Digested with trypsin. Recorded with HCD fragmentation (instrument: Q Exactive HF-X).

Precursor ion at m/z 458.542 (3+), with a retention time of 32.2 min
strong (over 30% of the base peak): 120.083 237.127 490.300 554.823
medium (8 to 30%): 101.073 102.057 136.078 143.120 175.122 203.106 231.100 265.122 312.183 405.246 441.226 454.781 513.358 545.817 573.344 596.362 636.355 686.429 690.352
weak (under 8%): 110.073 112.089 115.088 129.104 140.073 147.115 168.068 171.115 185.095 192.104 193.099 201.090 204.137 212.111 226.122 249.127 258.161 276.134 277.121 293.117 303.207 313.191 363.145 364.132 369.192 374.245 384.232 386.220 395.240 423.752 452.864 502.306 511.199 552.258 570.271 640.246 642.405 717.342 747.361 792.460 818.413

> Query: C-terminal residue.
Arginine, symbol R.

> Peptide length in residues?
10 residues in total.

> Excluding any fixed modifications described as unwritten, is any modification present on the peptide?
Nope.

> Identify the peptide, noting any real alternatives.
QDHFEFEEHR (high)

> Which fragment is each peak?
{"101.073": "a1", "102.057": "imm E", "110.073": "imm H", "112.089": "imm R-NH3", "120.083": "imm F", "175.122": "y1", "212.111": "y3-H2O++", "312.183": "y2", "363.145": "b3-H2O", "364.132": "b3-NH3", "441.226": "y3", "452.864": "prec-NH3+++", "511.199": "b4-NH3", "552.258": "y4-H2O", "570.271": "y4", "640.246": "b5-NH3", "717.342": "y5"}

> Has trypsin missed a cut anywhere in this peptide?
Missed cleavages: none.

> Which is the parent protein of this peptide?
ABC transporter ATP-binding protein (ykpA, A0A1D2KY73, Brochothrix thermosphacta), residues 72 to 81.

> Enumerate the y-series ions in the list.
y1, y2, y3, y4 and y5.

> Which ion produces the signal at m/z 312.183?
The ion at m/z 312.183 is y2, corresponding to the last 2 residues (HR), charge 1+.